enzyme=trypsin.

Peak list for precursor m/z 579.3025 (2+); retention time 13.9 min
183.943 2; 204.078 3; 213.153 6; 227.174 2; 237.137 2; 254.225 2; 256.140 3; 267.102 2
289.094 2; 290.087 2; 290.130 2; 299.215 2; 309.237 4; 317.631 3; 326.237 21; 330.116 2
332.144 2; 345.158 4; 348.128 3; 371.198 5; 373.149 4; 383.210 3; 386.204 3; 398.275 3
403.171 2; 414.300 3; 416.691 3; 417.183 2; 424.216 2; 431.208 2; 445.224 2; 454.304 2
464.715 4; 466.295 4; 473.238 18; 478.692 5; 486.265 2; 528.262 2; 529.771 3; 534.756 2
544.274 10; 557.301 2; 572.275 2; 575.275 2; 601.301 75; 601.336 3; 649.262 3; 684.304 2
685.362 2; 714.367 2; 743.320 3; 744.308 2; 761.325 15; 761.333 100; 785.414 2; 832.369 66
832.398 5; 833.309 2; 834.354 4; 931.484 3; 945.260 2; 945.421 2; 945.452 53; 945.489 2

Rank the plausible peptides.
VILAC(cam)GASNPR (confident)

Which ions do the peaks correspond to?
761.333 (y7); 601.301 (y6); 832.369 (y8); 945.452 (y9); 326.237 (b3); 473.238 (y4); 544.274 (y5); 464.715 (y9-NH3²⁺); 345.158 (LAC(cam) internal); 529.771 (y10²⁺); 416.691 (y8²⁺); 743.320 (y7-H2O); 685.362 (b7); 557.301 (b5); 744.308 (y7-NH3); 227.174 (IL internal); 289.094 (AC(cam)G internal)

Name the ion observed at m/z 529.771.
Ion: y10²⁺. m/z: 529.771. Corresponds to the last 10 residues (ILACGASNPR), charge 2+.

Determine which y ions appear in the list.
y4, y5, y6, y7, y8, y9 and y10.